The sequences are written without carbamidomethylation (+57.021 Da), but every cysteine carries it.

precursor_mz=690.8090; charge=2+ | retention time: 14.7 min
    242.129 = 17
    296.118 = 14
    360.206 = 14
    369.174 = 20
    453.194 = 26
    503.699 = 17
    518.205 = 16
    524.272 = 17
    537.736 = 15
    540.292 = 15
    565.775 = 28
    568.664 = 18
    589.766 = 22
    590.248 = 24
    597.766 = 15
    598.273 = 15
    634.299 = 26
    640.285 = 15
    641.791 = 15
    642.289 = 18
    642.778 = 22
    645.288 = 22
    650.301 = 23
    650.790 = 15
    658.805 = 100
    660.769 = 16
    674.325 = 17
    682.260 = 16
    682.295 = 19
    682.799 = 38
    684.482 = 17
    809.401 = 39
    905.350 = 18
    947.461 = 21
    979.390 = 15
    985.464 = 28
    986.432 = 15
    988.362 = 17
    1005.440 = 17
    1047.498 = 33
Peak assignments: 809.40 = y(7); 1047.50 = y(9); 597.77 = y(10)^2; 905.35 = b(7); 503.70 = b(8)^2; 565.78 = y(10)-64^2; 658.81 = p-64^2; 682.30 = p-17^2; 598.27 = y(10)^2+i
Candidates:
* WM[Oxidation]THGEFTVEK: 99%
PTMs: oxidation on M2
Molecular formula: C62H89N15O19S
Theoretical neutral mass: 1379.6180 Da
Matched intensity: 33%
Backbone bonds with an ion: 5 of 10

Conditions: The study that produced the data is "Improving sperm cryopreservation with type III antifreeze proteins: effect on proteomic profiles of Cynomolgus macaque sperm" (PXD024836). Experimental condition: organism: Macaca fascicularis; material: sperm. Digestion protease: trypsin. The mass spectrometer used for acquisition was timsTOF Pro.